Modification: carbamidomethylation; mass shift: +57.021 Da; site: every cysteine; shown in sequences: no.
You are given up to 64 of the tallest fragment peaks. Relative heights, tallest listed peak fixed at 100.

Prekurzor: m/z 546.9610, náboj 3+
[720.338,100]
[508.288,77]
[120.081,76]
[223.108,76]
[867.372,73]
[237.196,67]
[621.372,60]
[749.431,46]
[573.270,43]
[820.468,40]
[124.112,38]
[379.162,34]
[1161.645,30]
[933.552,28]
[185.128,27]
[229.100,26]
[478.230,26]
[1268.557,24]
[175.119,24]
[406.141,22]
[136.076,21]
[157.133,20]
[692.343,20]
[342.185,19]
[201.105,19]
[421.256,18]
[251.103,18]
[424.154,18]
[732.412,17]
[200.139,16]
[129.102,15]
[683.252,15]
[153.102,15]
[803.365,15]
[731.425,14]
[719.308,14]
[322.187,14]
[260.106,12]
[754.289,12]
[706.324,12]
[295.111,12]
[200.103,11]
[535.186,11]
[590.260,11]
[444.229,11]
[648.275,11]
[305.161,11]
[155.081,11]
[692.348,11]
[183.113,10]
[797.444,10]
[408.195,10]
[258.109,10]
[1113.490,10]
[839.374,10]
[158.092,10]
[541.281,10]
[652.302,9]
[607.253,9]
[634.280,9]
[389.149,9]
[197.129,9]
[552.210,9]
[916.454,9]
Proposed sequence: SYQVPMLAQLSVFR [99%]
Modified residues: none
Theoretical neutral mass: 1637.8599 Da
Share of listed intensity explained: 52%
Backbone bonds with an ion: 11 of 13
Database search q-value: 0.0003
Protein: Glia-derived nexin (SERPINE2, P07093)
Residues: 214-227
Observed mass: 1637.861 Da
Residues whose order the peaks leave open: S1-Y2, P5-M6
Ions assigned:
mz,ion
120.081,immonium F
136.076,immonium Y
157.133,int. LA-28
158.092,y1-17
175.119,y1
185.128,int. LA
197.129,int. VP
200.103,int. AQ
201.105,int. PM-28
223.108,a2
229.100,int. PM
251.103,b2
305.161,y2-17
322.187,y2
342.185,int. PML
379.162,b3
421.256,y3
444.229,int. MLAQ
478.230,b4
508.288,y4
541.281,p-17^3+
621.372,y5
706.324,b6
731.425,y6-18
749.431,y6
820.468,y7
933.552,y8
1161.645,y10

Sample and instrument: The sample is from Homo sapiens. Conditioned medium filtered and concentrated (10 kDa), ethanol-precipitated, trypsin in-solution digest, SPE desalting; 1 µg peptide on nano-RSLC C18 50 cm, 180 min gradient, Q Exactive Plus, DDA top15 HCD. Sample conditions: strain: LN308 glioblastoma cell line; material: conditioned medium (secretome); medium: serum-free DMEM; extract: ethanol-precipitated proteins, tryptic digest. Peptides were produced with trypsin as the protease.